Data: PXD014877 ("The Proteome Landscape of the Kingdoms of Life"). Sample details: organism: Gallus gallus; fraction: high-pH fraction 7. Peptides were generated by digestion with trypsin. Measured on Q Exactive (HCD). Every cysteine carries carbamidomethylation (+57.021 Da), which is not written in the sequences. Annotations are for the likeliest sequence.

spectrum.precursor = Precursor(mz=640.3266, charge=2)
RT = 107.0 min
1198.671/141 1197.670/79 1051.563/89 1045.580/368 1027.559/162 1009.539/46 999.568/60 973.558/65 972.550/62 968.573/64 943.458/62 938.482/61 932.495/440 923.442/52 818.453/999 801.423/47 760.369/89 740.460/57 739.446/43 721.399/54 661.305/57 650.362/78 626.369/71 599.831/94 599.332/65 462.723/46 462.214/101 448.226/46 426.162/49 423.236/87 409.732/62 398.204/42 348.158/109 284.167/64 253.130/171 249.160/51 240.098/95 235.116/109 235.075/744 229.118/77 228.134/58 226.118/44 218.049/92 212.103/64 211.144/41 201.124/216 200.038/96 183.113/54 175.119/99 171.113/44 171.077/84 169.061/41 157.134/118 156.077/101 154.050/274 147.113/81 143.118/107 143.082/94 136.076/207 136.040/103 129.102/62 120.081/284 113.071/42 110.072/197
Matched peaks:
120.081 → imm(F)
171.077 → b2-CH4SO
175.119 → y1
212.103 → internal NP
228.134 → internal IN
235.075 → b2
348.158 → b3
398.204 → b4-CH4SO
409.732 → y7++
423.236 → y3
650.362 → y5
721.399 → y6
801.423 → y7-NH3
818.453 → y7
932.495 → y8
1027.559 → y9-H2O
1045.580 → y9
Match: SM(+15.99)INPANITFR
Conf.: 0.99
Close rivals: none
Modified residues: oxidation on M2 | Formula: C55H90N16O17S | Theoretical neutral mass: 1278.6391 Da | Error: -0.3 ppm | Matched intensity: 48% | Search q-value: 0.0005 | Order taken from the database: S1-M2, N7-I8, T9-F10